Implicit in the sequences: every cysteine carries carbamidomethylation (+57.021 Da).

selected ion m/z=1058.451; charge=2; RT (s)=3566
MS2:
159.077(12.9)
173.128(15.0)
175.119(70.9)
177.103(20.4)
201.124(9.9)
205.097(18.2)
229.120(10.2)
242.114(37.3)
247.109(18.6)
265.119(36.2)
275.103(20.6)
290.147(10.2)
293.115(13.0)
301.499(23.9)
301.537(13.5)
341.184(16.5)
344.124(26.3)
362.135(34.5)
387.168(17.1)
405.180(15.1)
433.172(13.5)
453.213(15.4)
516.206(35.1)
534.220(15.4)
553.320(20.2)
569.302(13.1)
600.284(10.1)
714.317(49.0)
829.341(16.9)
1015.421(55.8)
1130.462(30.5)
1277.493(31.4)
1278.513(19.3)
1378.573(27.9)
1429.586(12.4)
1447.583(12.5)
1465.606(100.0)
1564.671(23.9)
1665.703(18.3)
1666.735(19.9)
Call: EYSATVSTFDWDNFYDR (very high, 99%)
Molecular formula: C96H126N22O33 | Bond coverage: 13 of 16 | Protein: FxSxx-COOH system tetratricopeptide repeat protein (fxsT, A0ABY6I2X8) | Position in protein: 131-147 | Organism: Streptomyces peucetius | Order taken from the database: E1-Y2, S3-A4, T8-F9
Peaks accounted for:
- y1, 175.119
- y2, 290.147
- y3, 453.213
- y4, 600.284
- y5, 714.317
- y6, 829.341
- y7, 1015.421
- y8, 1130.462
- y10, 1378.573
- y11, 1465.606
- y12, 1564.671
- y13, 1665.703
- b2, 293.115
- y11-H2O, 1447.583
- b2-H2O, 275.103
- b3-H2O, 362.135
- b4-H2O, 433.172
- b5-H2O, 534.220
- a2, 265.119
- int. SA, 159.077
- int. TV-CO, 173.128
- int. TV, 201.124

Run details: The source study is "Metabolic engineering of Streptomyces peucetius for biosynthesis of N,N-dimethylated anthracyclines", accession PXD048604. organism=Streptomyces peucetius subsp. caesius. The digest was prepared with trypsin. Mass spectrometer Q Exactive HF, fragmentation HCD.